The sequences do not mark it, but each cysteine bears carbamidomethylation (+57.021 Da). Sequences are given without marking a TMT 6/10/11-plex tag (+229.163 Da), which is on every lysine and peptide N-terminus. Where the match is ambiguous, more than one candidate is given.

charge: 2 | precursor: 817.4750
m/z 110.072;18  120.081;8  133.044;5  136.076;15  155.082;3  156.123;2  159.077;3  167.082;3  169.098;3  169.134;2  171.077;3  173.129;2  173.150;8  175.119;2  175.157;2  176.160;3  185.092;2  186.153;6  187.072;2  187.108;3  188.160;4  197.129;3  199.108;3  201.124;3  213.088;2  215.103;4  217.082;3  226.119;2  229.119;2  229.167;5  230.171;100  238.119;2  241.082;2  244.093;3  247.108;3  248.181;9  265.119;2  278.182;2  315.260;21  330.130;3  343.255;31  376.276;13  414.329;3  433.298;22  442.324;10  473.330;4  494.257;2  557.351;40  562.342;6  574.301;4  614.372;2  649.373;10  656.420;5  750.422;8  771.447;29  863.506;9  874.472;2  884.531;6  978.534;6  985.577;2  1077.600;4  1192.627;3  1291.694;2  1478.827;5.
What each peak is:
  376.276 y1 +K
  433.298 y2 +G
  562.342 y3 +E
  649.373 y4 +S
  750.422 y5 +T
  863.506 y6 +L
  978.534 y7 +N(+0.98)
  1077.600 y8 +V
  1192.627 y9 +D
  1291.694 y10 +V
  343.255 b1 +I
  442.324 b2 +V
  557.351 b3 +D
  656.420 b4 +V
  771.447 b5 +N(+0.98)
  884.531 b6 +L
  985.577 b7 +T
  315.260 a1
  414.329 a2
  159.077 internal-EG-CO
  187.072 internal-EG
  187.108 internal-VD-CO
  201.124 internal-N(+0.98)L-CO
  215.103 internal-VD
  217.082 internal-SE
  229.119 internal-N(+0.98)L
  330.130 internal-DVN(+0.98)
  230.171 cleaved tag
First choice: IVDVN(+0.98)LTSEGK, probability 0.99
Molecular formula: C66[13C]8H126N14[15N]2O24 | Monoisotopic mass: 1632.9340 Da | Precursor error: +0.9 ppm | Bond coverage: 10 of 10 | Protein's organism: Mus musculus | Precursor neutral mass: 1632.935 Da | Order not fixed by the main ion series: none

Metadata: Derived from Mus musculus. Experimental condition: strain: C57BL/6J; material: pancreatic islets.